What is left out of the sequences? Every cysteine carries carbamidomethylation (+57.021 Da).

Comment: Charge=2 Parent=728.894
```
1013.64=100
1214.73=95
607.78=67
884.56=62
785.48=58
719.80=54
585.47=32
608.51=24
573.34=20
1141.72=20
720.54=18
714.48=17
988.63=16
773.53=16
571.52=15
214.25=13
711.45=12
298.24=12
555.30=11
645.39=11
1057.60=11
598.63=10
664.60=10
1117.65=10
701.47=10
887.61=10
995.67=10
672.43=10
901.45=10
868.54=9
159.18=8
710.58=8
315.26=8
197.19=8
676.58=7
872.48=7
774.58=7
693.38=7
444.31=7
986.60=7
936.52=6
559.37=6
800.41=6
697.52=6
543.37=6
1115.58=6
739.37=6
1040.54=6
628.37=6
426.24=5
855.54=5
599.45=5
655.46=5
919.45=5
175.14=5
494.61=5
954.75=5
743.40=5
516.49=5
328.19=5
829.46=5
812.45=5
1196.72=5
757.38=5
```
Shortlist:
  (+42.01)-SWKEVAEPVLTR (99%)
Explained intensity: 50%
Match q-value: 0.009
Observed mass: 1455.773 Da
Order not shown by the fragments: P8-T11
Fragment ions: 175.14 [y1] | 585.47 [y5] | 714.48 [y6] | 785.48 [y7] | 884.56 [y8] | 1013.64 [y9] | 1141.72 [y10] | 571.52 [y10(2+)] | 664.60 [y11(2+)] | 444.31 [b3] | 573.34 [b4] | 672.43 [b5] | 743.40 [b6] | 872.48 [b7] | 697.52 [y6-NH3] | 995.67 [y9-H2O] | 298.24 [b2-H2O] | 426.24 [b3-H2O] | 555.30 [b4-H2O] | 855.54 [b7-NH3] | 1040.54 [a9] | 719.80 [p-H2O(2+)] | 159.18 [W immonium]

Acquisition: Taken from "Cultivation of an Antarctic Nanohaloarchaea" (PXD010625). Recorded for this sample: run type: fraction series; organism: Candidatus Nanohaloarchaeum antarcticus with Halorubrum lacusprofundi (enrichment co-culture); material: cells (whole cell protein extract); extract: SDS-PAGE gel slice, in-gel trypsin digest; fraction: gel slice below 52 kDa. The proteins underwent trypsin digestion. Note that the instrument was Orbitrap Fusion Lumos. Fragment tolerance: 0.5 m/z.